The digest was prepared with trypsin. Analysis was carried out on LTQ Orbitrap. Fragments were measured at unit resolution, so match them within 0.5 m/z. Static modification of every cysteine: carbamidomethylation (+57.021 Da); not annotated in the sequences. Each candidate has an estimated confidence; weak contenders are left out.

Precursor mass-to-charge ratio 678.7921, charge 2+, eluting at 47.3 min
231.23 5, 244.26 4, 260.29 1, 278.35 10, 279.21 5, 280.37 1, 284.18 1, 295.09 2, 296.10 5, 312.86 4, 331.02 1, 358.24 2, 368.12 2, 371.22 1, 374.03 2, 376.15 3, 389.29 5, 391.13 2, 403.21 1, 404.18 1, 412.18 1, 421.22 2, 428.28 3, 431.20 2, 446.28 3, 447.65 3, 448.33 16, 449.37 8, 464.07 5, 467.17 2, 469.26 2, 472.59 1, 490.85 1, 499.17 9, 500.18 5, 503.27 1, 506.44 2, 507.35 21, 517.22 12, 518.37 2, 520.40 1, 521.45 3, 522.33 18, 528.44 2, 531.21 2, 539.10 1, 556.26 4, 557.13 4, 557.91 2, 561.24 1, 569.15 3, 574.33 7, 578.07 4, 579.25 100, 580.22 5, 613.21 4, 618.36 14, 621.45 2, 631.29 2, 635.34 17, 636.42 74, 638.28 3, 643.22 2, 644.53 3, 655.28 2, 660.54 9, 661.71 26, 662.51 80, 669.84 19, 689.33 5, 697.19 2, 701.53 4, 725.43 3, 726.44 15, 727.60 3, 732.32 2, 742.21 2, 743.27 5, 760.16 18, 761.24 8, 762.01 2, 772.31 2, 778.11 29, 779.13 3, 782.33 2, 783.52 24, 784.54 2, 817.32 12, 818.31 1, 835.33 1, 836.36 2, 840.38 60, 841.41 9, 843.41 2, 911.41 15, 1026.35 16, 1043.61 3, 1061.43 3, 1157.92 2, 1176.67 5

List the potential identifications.
1. DSQDAGGFGPEDR(+6.02) | firm, 99%

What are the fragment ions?
296.10: y2; 428.28: b4-H2O; 446.28: b4; 499.17: b5-H2O; 517.22: b5; 518.37: b5 isotope; 522.33: y4; 556.26: b6-H2O; 557.13: b6-NH3; 574.33: b6; 579.25: y5; 580.22: y5 isotope; 613.21: b7-H2O; 621.45: y12++; 631.29: b7; 669.84: prec-H2O++; 726.44: y6; 727.60: y6 isotope; 760.16: b8-H2O; 778.11: b8; 779.13: b8 isotope; 783.52: y7; 784.54: y7 isotope; 817.32: b9-H2O; 840.38: y8; 841.41: y8 isotope; 911.41: y9; 1026.35: y10; 1061.43: b11

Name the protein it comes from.
Plectin (Plec, Q9QXS1), residues 1084 to 1096.

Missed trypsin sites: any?
No missed cleavages.

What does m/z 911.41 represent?
The signal at m/z 911.41 corresponds to y9, namely the last 9 residues (AGGFGPEDR), charge 1+.

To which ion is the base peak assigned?
Identity of m/z 579.25: y5 - the last 5 residues (GPEDR), charge 1+.